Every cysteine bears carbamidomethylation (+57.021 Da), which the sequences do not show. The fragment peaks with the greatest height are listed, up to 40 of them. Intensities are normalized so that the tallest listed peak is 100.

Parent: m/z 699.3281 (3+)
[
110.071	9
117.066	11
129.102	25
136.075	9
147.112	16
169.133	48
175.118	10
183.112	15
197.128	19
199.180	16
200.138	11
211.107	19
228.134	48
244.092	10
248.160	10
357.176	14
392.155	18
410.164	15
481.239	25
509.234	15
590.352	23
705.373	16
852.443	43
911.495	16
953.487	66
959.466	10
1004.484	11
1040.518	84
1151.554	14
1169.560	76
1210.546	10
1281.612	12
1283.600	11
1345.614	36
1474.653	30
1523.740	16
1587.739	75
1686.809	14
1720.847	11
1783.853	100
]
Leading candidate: (pyro)-QGGSPVIEGVDDAKEM(ox)AHTR, 0.90
Molecular formula: C86H138N26O33S
Precursor mass error: -0.7 ppm
Cleavages seen: 7 of 19
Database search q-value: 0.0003
Species: Homo sapiens
Precursor neutral mass: 2094.962 Da
Stretches of unproven order: Q1-S4, G9-D12, A13-T19
Fragment assignments: imm(H) = 110.071, y1 = 175.118, b5-H2O = 392.155, b5 = 410.164, a6 = 481.239, b6 = 509.234, y8 = 959.466, y12-CH4SO = 1281.612, y12 = 1345.614, y13 = 1474.653, y14-CH4SO = 1523.740, y14 = 1587.739, y15 = 1686.809, y16 = 1783.853

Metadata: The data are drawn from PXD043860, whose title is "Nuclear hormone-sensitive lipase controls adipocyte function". The sample analysed here came from Homo sapiens. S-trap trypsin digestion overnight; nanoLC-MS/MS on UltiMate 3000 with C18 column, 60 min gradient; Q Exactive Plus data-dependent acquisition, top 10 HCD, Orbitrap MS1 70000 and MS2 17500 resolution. The sample was digested using trypsin. The software merged each recognised isotope cluster into one peak at charge 1.